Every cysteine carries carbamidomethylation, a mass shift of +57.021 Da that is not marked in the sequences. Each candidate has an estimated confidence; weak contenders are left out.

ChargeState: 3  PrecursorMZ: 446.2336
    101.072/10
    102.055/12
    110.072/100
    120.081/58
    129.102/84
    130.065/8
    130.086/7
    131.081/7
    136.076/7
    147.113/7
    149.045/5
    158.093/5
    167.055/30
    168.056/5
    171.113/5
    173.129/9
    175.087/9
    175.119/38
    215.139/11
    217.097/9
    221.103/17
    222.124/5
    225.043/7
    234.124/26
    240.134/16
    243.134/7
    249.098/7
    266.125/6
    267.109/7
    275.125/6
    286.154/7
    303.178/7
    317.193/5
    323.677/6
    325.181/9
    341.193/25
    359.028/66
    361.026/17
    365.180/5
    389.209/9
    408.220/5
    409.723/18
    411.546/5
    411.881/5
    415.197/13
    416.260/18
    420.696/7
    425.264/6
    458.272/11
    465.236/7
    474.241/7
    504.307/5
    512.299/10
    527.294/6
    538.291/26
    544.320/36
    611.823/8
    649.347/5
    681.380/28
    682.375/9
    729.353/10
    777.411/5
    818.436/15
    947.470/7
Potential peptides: {"NFKEHHQLQR": "high"}
Modified residues: none
Theoretical neutral mass: 1335.6796 Da
Mass error: -0.5 ppm
Explained intensity: 52%
Bond coverage: 9 of 9
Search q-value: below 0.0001
From protein: Dehydrogenase/reductase SDR family member 2, mitochondrial (DHRS2, Q13268)
Order not fixed by the main ion series: none
Fragment annotation: y1 at 175.119, y2 at 303.178, y3 at 416.260, y4 at 544.320, y5 at 681.380, y5++ at 341.193, y6 at 818.436, y6++ at 409.723, y7 at 947.470, y7++ at 474.241, y8++ at 538.291, y9++ at 611.823, y9+++ at 408.220, y1-NH3 at 158.093, y2-NH3 at 286.154, y4-NH3 at 527.294, y7-H2O++ at 465.236, a2 at 234.124, internal-EH-H2O at 249.098, internal-HQ at 266.125, internal-EH at 267.109, internal-HH at 275.125, imm. Q at 101.072, imm. E at 102.055, imm. H at 110.072, imm. F at 120.081

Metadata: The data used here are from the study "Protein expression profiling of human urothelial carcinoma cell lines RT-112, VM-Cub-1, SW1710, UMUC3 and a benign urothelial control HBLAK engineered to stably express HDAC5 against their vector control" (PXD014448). Taxon: Homo sapiens. Peptides were generated by digestion with trypsin. Fragmentation by HCD; spectra measured on Q Exactive.